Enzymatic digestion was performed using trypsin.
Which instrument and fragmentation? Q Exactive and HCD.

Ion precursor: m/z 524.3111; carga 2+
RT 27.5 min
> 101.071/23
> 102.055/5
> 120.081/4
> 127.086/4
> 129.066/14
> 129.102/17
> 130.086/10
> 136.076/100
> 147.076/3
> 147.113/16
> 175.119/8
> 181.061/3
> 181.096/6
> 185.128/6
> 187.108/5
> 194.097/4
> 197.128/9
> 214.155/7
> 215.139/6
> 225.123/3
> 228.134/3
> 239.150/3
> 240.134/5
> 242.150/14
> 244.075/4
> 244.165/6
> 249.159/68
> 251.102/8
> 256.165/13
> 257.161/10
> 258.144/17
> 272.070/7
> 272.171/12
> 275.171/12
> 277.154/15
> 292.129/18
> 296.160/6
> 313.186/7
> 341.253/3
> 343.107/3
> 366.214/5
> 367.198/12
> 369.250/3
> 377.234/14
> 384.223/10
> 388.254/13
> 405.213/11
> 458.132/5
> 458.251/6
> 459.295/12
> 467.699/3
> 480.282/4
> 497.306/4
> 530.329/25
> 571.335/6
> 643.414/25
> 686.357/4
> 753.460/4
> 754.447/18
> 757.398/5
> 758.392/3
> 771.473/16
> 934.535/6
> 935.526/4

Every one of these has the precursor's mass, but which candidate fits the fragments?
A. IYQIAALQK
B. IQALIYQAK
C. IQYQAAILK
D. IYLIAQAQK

A, which is IYQIAALQK.

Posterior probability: 99%
Assigned peaks:
101.071: imm. Q
129.102: y1-H2O
130.086: y1-NH3
136.076: imm. Y
147.113: y1
185.128: int IA
214.155: int QI-CO
242.150: int QI
249.159: a2
256.165: int IAA
257.161: y2-H2O
258.144: y2-NH3
275.171: y2
277.154: b2
292.129: int YQ
313.186: int QIA
369.250: int IAAL
384.223: int QIAA
388.254: y3
405.213: b3
459.295: y4
530.329: y5
643.414: y6
754.447: y7-NH3
771.473: y7
934.535: y8